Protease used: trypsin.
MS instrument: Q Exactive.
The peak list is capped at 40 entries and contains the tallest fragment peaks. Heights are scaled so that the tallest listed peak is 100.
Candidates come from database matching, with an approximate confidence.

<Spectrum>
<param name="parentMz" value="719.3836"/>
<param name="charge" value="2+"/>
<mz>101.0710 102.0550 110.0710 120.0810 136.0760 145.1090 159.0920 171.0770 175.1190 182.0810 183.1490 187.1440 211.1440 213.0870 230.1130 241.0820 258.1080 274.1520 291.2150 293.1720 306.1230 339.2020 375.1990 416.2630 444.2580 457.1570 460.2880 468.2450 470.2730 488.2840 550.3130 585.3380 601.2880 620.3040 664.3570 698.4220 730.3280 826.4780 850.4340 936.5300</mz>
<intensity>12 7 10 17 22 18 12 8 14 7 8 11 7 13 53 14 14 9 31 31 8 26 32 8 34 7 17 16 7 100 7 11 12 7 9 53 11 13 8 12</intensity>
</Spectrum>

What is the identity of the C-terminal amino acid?
Residue: tyrosine (Y).

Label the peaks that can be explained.
182.0810	y_1
274.1520	b_1
375.1990	b_2
488.2840	b_3
585.3380	b_4
698.4220	b_5
826.4780	b_6
470.2730	b_3-H2O
460.2880	a_3
339.2020	int(PLQ)
468.2450	int(PLQE)
101.0710	Q immonium
102.0550	E immonium
136.0760	Y immonium
145.1090	intact tag

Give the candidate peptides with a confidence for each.
(itraq4)-ETIPLQESTLY
Estimated probability: 0.99